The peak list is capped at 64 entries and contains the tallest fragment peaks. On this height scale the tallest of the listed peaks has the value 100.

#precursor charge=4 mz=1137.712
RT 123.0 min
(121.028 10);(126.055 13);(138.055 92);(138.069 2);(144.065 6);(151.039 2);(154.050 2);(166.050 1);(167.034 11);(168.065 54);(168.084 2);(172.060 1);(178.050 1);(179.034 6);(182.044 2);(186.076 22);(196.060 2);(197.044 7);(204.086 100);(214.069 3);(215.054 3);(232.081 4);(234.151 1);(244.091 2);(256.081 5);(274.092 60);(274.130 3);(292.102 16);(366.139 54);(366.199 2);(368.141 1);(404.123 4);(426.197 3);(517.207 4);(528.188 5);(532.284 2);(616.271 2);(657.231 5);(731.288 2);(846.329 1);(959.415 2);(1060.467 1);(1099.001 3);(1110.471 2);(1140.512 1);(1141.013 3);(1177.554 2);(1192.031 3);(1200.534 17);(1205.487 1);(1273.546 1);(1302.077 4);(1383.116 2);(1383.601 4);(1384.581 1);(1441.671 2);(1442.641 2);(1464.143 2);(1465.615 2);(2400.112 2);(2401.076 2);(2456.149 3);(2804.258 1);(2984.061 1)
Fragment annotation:
532.284 → y4
244.091 → b2 +DQ
404.123 → b3 +C(+57.02)
517.207 → b4 +I
616.271 → b5 +V
846.329 → b7 +DD
959.415 → b8 +I
1060.467 → b9 +T
138.055 → HexNAc fragment oxonium
144.065 → HexNAc fragment oxonium
168.065 → HexNAc-2H2O oxonium
186.076 → HexNAc-H2O oxonium
204.086 → HexNAc oxonium
366.139 → HexHexNAc oxonium
528.188 → Hex2HexNAc oxonium
1099.001 → Y0^2
1200.534 → Y1^2
1302.077 → Y2^2
1383.116 → Y3^2
1464.143 → Y4^2
2400.112 → Y1
Likeliest peptide: DQC(+57.02)IVDDITYNVNDTFHK plus an N-glycan near 2351 Da; its composition is open
Reliability: very likely, 90%

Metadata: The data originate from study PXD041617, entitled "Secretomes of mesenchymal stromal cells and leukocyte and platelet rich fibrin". Sampled organism(s): Homo sapiens. The sample: material: L-PRF conditioned medium; extract: conditioned medium, 3 kDa ultrafiltration. The protease used was trypsin. Instrument = LTQ Orbitrap Elite; fragmentation = HCD.